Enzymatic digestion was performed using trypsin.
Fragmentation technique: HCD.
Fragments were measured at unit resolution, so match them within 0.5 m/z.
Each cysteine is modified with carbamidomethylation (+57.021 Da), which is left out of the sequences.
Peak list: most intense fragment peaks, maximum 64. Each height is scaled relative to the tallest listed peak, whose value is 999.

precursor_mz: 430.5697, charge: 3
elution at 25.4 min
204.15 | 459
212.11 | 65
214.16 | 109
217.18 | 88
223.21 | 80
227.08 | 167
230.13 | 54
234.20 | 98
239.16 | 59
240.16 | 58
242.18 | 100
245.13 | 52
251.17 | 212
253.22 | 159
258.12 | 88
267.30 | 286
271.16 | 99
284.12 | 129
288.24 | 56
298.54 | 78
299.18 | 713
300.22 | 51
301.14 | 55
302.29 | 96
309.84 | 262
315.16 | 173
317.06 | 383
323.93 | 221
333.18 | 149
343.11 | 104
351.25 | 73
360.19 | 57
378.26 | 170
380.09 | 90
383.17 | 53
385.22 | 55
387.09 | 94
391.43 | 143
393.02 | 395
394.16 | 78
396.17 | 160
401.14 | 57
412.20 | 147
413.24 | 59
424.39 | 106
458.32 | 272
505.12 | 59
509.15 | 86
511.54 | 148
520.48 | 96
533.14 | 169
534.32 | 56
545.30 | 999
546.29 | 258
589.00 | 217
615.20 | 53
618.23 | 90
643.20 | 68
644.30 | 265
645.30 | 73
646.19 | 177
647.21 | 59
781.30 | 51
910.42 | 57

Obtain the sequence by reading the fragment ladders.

The neutral mass of the precursor (m/z 430.5697, 3+) is 1288.687 Da.

y fragments, read from the C-terminus, starting with one water and one proton (19.018):
y2 288.24: +269.22 = a gap that could be L/I + R
y3 401.14: +112.90 = L/I
y4 458.32: +57.18 = G
y5 545.30: +86.98 = S
y6 644.30: +99.00 = V
y7 781.30: +137.00 = H
y8 910.42: +129.12 = E
MH+ - last y ion: 379.27 = an unassigned stretch

b series, N-terminal residue first, counted from a proton (1.007):
b2 251.17: +250.16 = a gap that could be H + L/I, or S + Y
b3 380.09: +128.92 = E
b4 509.15: +129.06 = E
b5 646.19: +137.04 = H

Combined: [gap 250.16]EEHVSGL[gap 269.22]. These steps give only the mass of each gap. L stands for leucine or isoleucine, which have the same mass.

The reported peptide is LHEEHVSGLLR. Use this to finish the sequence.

Gap 250.16 -> LH (250.143)
Gap 269.22 -> LR (269.185)
Calculated mass 1288.689 Da; observed 1288.687 Da.

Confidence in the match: very high
Fragment ions:
a2+	223.21
b2+	251.17
y2-NH3+	271.16
y2+	288.24
b5++	323.93
b3+	380.09
y7++	391.43
y10+++	393.02
y3+	401.14
y4+	458.32
b4+	509.15
y9++	520.48
y5+	545.30
y5+ isotope	546.29
y10++	589.00
y6+	644.30
y6+ isotope	645.30
b5+	646.19
b5+ isotope	647.21
y7+	781.30
y8+	910.42